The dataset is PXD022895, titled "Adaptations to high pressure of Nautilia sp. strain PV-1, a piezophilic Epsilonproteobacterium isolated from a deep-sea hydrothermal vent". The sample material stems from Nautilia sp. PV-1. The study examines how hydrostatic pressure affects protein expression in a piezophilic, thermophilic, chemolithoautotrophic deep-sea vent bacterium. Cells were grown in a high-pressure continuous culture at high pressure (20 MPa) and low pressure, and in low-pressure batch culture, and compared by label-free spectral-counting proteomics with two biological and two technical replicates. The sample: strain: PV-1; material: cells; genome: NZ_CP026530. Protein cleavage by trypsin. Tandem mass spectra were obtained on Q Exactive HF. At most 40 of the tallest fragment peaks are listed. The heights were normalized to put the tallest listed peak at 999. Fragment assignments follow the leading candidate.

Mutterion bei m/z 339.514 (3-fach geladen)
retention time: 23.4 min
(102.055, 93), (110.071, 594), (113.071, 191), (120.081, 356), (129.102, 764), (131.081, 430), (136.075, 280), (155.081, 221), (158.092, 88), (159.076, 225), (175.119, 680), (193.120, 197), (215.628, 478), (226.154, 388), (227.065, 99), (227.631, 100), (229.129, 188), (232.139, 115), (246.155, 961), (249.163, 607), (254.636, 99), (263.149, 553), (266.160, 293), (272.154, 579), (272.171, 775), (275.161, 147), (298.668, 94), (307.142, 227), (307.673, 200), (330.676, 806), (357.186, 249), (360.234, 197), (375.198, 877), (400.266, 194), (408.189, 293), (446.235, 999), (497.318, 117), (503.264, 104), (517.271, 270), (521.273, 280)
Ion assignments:
| m/z | ion |
|---|---|
| 175.12 | y1 +R |
| 246.16 | y2 +A |
| 375.20 | y3 +E |
| 446.24 | y4 +A |
| 517.27 | y5 +A |
| 266.16 | b2 +HK |
| 158.09 | y1-17 |
| 229.13 | y2-17 |
| 357.19 | y3-18 |
| 102.06 | imm E |
| 110.07 | imm H |
| 120.08 | imm F |
Candidates, best first:
1. HKFSAAEAR	near certain
Modified residues: none
Share of listed intensity explained: 39%
Protein match: Cytochrome c-552/4 domain-containing protein (NAMH_1280, B9L5N5)
Location: 241-249